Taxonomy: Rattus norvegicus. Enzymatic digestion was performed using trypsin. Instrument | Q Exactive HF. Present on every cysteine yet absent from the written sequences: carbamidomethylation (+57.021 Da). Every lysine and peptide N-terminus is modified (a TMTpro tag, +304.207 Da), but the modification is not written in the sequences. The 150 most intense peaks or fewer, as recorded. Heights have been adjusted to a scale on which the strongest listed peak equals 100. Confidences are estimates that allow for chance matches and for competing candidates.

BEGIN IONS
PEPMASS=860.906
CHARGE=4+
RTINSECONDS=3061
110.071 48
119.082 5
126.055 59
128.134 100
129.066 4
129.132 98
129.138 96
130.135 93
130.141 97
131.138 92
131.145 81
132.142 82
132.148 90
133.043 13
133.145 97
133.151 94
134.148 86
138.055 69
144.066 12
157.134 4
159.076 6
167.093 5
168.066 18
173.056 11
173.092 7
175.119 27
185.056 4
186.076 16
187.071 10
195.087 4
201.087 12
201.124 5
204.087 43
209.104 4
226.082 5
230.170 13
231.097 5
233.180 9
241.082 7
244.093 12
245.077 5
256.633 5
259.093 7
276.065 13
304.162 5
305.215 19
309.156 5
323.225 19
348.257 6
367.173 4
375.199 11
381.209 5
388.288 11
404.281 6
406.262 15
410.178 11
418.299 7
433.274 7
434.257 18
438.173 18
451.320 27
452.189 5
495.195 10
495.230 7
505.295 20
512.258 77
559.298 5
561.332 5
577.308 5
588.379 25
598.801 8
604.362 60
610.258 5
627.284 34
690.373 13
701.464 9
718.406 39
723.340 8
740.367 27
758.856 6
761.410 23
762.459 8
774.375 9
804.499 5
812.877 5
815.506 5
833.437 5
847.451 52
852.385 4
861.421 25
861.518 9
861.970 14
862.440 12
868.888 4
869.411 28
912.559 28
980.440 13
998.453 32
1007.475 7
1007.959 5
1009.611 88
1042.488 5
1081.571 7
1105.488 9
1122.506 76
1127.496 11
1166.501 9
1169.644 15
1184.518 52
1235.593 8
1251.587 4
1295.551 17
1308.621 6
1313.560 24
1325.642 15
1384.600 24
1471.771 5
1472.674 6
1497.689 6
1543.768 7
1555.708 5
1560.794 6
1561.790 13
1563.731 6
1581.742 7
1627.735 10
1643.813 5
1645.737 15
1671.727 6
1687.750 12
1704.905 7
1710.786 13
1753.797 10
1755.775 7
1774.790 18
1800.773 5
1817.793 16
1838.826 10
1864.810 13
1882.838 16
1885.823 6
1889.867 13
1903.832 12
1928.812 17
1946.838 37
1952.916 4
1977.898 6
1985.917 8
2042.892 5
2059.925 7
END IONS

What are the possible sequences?
EAVNECDIAETCTGDSSQCPPNLHK
Certainty: secure
Alternative assignments: none

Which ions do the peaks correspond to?
ion	m/z
imm H	110.071
tag reporter	128.134
tag reporter	129.132
tag reporter	129.138
tag reporter	130.135
tag reporter	130.141
tag reporter	131.138
tag reporter	131.145
tag reporter	132.142
tag reporter	132.148
imm C(cam)	133.043
tag reporter	133.145
tag reporter	133.151
tag reporter	134.148
cleaved tag	305.215
internal PPN	309.156
a1	406.262
b1	434.257
y1	451.320
b2	505.295
internal PPNLH	559.298
y2	588.379
b3	604.362
y3	701.464
b4	718.406
y4	815.506
b5	847.451
y5	912.559
b6	1007.475
y6	1009.611
b7-NH3	1105.488
b7	1122.506
y7	1169.644
b8	1235.593
y10	1471.771
y12	1643.813

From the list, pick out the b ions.
b1, b2, b3, b4, b5, b6, b7 and b8.

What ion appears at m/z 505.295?
The annotation at m/z 505.295 is b2, which stands for the first 2 residues (EA), charge 1+.